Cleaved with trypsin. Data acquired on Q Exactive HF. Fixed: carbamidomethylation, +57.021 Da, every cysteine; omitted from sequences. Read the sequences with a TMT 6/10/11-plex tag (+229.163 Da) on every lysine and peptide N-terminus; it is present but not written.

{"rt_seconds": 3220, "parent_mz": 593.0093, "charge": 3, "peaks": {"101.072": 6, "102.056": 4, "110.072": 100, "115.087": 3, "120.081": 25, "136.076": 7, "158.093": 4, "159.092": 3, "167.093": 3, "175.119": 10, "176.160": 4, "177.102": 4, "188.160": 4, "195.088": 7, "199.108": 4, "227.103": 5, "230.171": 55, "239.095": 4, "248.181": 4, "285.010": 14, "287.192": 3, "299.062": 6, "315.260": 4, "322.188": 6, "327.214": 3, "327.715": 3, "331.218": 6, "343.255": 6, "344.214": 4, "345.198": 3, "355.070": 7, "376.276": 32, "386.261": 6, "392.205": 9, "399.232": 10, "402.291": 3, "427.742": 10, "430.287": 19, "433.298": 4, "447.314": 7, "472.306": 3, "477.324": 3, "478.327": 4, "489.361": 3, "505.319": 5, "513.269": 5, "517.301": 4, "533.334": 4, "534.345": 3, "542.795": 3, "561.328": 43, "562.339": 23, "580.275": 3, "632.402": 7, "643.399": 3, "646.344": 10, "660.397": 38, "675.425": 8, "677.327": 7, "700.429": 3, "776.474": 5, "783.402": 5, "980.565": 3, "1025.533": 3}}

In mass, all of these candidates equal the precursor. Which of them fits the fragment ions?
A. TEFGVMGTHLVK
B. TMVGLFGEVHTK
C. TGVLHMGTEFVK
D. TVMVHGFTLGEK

Answer: D (TVMVHGFTLGEK).

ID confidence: 0.99
Assigned peaks: 376.276 y1, 505.319 y2, 562.339 y3, 675.425 y4, 776.474 y5, 980.565 y7, 331.218 b1, 430.287 b2, 561.328 b3, 660.397 b4, 399.232 b5++, 427.742 b6++, 542.795 b8-H2O++, 402.291 a2, 533.334 a3, 632.402 a4, 167.093 HG-CO internal, 195.088 HG internal, 102.056 Imm-E, 110.072 Imm-H, 120.081 Imm-F, 230.171 whole tag